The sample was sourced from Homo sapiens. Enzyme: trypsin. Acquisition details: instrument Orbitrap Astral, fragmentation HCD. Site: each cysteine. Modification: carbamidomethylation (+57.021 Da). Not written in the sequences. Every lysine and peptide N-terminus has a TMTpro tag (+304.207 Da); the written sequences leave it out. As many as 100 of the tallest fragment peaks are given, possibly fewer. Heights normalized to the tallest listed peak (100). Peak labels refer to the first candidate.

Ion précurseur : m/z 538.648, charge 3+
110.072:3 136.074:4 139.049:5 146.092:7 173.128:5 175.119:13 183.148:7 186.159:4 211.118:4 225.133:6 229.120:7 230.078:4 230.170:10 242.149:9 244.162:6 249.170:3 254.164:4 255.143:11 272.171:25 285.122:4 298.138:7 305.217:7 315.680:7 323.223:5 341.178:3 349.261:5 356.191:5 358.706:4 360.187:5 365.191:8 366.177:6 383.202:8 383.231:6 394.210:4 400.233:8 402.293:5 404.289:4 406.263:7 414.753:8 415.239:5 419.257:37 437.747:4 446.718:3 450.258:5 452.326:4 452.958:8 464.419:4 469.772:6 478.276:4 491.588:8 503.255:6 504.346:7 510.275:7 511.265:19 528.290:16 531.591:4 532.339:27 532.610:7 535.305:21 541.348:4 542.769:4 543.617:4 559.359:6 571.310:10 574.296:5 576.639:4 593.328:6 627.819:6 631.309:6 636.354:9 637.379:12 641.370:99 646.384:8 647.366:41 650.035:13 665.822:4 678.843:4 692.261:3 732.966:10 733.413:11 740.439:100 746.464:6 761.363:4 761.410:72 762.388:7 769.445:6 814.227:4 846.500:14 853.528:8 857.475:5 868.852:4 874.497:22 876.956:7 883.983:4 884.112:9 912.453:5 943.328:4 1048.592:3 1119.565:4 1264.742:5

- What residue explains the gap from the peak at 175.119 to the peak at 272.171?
  The distance between the peaks is 97.052, which fits the residue mass of proline (P), 97.053.

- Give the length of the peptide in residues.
  11 residues long.

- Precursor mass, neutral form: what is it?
  (m/z − 1.00728) × 3 = 1612.922 Da.

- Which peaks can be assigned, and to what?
  y1+ (175.12); int(LD) (229.12); int(DN) (230.08); int(LQ) (242.15); y2-NH3+ (255.14); y2+ (272.17); tag ion (305.22); y3-NH3+ (383.20); y3+ (400.23); b1+ (419.26); a2+ (504.35); y4-H2O+ (510.28); y4-NH3+ (511.27); y4+ (528.29); b2+ (532.34); y5+ (641.37); b3+ (647.37); a4+ (733.41); y6+ (740.44); b4+ (761.41); a5+ (846.50); y7+ (853.53); b5-NH3+ (857.48); b5+ (874.50)

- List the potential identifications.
  NLDNIVLQQPR (prob. 0.99)

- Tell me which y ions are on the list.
  y1, y2, y3, y4, y5, y6 and y7.